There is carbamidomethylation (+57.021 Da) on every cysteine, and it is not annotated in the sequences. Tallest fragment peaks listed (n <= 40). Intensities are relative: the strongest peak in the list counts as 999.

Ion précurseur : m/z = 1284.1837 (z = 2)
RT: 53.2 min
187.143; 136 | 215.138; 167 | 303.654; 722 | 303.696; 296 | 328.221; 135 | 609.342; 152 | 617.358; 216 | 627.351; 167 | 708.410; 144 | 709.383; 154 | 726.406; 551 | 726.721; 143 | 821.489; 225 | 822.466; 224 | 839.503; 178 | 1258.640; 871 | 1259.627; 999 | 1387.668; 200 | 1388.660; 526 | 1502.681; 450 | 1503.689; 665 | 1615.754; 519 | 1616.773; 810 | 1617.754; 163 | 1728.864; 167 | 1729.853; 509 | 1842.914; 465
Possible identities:
1. TLIAGGNVLLLDEPSNDLDVETLR (90%)
Calculated mass: 2566.3490 Da
Matched intensity: 53%
Protein match: Energy-dependent translational throttle protein EttA (ettA, A0AB74D8T8)
Order taken from the database: T1-L2, A4-N7, P14-D19, V20-R24
Fragment matches: [(187.14, "a2"), (215.14, "b2"), (328.22, "b3"), (609.34, "b7-H2O"), (617.36, "y5"), (627.35, "b7"), (708.41, "b8-H2O"), (709.38, "b8-NH3"), (726.41, "b8"), (821.49, "b9-H2O"), (822.47, "b9-NH3"), (839.50, "b9"), (1258.64, "y11"), (1387.67, "y12"), (1502.68, "y13"), (1503.69, "y13 13C"), (1615.75, "y14"), (1728.86, "y15")]

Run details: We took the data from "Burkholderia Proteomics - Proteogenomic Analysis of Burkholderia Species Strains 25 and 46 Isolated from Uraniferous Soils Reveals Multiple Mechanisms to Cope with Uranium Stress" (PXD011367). Source species: Burkholderia sp. H5.7(2011). The sample: strain: SRS-46; genome: SAMN08567954; material: cells; treatment: uranyl nitrate; dose: 1000 µM uranium; time: 1 day; medium: 4 M medium with 0.04% yeast extract. Digestion of the proteins employed trypsin. Spectra from Q Exactive.